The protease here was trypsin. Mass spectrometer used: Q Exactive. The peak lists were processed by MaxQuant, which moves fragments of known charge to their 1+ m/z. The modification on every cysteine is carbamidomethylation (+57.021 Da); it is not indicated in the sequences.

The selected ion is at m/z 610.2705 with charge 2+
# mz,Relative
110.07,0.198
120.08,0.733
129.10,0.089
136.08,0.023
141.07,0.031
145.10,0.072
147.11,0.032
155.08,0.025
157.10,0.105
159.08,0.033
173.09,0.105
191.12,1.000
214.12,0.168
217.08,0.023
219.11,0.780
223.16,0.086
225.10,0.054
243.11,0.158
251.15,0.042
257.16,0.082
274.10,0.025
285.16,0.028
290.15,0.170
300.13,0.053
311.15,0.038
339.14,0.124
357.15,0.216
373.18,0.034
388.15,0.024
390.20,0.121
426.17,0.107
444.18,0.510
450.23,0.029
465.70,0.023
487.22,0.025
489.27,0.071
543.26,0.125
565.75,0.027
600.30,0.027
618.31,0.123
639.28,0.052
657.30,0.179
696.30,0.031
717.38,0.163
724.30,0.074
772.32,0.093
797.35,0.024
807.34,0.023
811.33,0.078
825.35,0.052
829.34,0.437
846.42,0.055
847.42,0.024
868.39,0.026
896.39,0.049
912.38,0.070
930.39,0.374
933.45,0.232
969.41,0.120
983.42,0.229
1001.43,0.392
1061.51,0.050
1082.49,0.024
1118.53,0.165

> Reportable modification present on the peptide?
No modifications to list.

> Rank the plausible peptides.
AFATGDNVSGGHS
P(correct): 99%

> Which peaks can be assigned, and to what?
191.12 [a2], 219.11 [b2], 120.08 [F immonium], 444.18 [y5], 829.34 [y9], 1001.43 [y11], 930.39 [y10], 983.42 [y11-H2O], 357.15 [y4], 110.07 [H immonium], 657.30 [y7], 290.15 [b3], 214.12 [int NV], 243.11 [y2], 543.26 [y6], 339.14 [y4-H2O], 426.17 [y5-H2O], 173.09 [int AT], 772.32 [y8], 811.33 [y9-H2O], 145.10 [int AT-CO], 912.38 [y10-H2O], 225.10 [y2-H2O], 300.13 [y3], 159.08 [int TG], 141.07 [int TG-H2O], 565.75 [y12-H2O^2+], 274.10 [int TGD], 155.08 [int AT-H2O], 388.15 [int TGDN], 465.70 [y10^2+]

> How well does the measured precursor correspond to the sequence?
The calculated m/z comes out at 610.2705, for an error of -0.1 ppm.